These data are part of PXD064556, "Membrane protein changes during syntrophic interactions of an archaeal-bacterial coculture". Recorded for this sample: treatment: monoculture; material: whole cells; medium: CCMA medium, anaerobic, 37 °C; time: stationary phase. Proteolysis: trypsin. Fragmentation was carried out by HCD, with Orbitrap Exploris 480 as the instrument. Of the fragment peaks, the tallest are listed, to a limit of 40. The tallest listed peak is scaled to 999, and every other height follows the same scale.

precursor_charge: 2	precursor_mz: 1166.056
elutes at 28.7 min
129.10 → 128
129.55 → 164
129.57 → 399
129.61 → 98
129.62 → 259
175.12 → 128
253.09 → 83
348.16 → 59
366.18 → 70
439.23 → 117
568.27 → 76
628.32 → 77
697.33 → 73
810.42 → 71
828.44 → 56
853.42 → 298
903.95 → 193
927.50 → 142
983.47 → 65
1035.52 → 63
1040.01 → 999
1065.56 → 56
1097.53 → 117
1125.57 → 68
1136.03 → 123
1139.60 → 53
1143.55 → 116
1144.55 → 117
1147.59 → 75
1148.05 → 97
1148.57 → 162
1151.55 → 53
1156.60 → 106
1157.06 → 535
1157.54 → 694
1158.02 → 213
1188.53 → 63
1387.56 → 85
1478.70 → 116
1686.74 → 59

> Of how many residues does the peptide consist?
The peptide is 19 residues long.

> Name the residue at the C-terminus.
The residue is arginine (R).

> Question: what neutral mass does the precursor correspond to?
2330.097 Da, i.e. (m/z − 1.00728) × 2.

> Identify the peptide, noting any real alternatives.
HDIYVSLVSEYGDREEYTR 99%

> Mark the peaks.
ion	m/z
y_1	175.12
b_2	253.09
b_3-H2O	348.16
b_3	366.18
y_3	439.23
y_4	568.27
b_5	628.32
b_6-H2O	697.33
b_7-H2O	810.42
y_6	853.42
b_8	927.50
y_16++	983.47
y_17++	1040.01
y_18++	1097.53
b_10-H2O	1125.57
b_10	1143.55
b_10 M+1	1144.55
p-H2O++	1157.06
p-NH3++	1157.54
y_9	1188.53
y_11-NH3	1387.56
b_13	1478.70
y_14-NH3	1686.74

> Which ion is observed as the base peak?
What appears at m/z 1040.01 is y_17++, namely the last 17 residues (IYVSLVSEYGDREEYTR), charge 2+.